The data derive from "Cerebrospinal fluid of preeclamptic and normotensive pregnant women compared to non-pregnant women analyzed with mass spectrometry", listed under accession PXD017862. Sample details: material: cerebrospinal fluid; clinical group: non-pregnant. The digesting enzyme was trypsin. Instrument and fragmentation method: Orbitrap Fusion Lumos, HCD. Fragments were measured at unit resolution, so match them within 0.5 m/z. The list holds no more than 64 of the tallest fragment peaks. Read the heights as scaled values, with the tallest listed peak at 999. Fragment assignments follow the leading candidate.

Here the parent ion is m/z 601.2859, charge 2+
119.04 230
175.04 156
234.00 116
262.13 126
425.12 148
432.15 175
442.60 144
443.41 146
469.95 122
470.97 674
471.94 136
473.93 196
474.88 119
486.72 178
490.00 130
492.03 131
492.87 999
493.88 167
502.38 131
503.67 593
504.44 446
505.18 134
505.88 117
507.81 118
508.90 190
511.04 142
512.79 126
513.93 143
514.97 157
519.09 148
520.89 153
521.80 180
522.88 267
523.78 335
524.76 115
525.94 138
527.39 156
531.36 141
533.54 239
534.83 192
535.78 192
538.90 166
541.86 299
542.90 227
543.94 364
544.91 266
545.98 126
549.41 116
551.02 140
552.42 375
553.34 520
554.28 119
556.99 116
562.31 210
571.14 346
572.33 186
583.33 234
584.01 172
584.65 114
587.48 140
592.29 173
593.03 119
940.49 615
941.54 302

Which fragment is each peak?
470.97 y8++
940.49 y8
941.54 y8 M+1
562.31 y4
592.29 prec-H2O++
175.04 y1
425.12 y3
551.02 y9++
262.13 b2
234.00 a2

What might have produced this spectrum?
1. TC(cam)PSGHHLHR (98%)

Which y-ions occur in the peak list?
y1, y3, y4, y8 and y9.